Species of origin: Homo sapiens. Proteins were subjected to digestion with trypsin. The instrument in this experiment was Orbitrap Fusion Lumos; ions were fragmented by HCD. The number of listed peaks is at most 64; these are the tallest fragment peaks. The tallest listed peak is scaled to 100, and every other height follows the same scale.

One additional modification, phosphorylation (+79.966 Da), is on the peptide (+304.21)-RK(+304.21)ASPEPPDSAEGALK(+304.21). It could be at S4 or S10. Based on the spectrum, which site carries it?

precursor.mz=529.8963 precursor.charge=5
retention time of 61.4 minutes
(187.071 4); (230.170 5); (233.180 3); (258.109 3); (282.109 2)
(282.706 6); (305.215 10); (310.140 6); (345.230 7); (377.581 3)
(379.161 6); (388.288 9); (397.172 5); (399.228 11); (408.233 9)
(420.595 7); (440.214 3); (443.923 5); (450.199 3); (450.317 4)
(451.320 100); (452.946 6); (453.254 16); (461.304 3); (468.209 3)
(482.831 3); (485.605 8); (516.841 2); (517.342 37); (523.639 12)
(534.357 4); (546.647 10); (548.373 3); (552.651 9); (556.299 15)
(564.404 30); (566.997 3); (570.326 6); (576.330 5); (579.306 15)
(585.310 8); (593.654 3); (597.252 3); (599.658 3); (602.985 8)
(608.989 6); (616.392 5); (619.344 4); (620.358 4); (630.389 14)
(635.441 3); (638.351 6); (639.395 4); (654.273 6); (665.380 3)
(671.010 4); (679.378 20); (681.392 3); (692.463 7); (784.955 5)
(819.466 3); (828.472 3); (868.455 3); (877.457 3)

The modification is on S4: (+304.21)-RK(+304.21)AS(+79.97)PEPPDSAEGALK(+304.21). Looking at b6(3+) at 453.254, b9(3+) at 556.299 and b6(2+) at 679.378, the match is with S4, not with S10.

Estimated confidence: very strong, 99%
Peak identities: int. EG = 187.07 | int. AEG = 258.11 | y2(2+) = 282.71 | cleaved tag = 305.22 | int. PPD = 310.14 | int. PPDS = 397.17 | y1 = 451.32 | b6(3+) = 453.25 | int. PPDSA = 468.21 | b3(2+) = 482.83 | b7(3+) = 485.61 | b4-98(2+) = 517.34 | b9(3+) = 556.30 | y2 = 564.40 | b10(3+) = 585.31 | int. PPDSAE = 597.25 | b11(3+) = 608.99 | b6-98(2+) = 630.39 | y3 = 635.44 | b13(3+) = 671.01 | b6(2+) = 679.38 | y4 = 692.46 | b9-98(2+) = 784.96 | b10-98(2+) = 828.47 | b10-18(2+) = 868.46 | b10(2+) = 877.46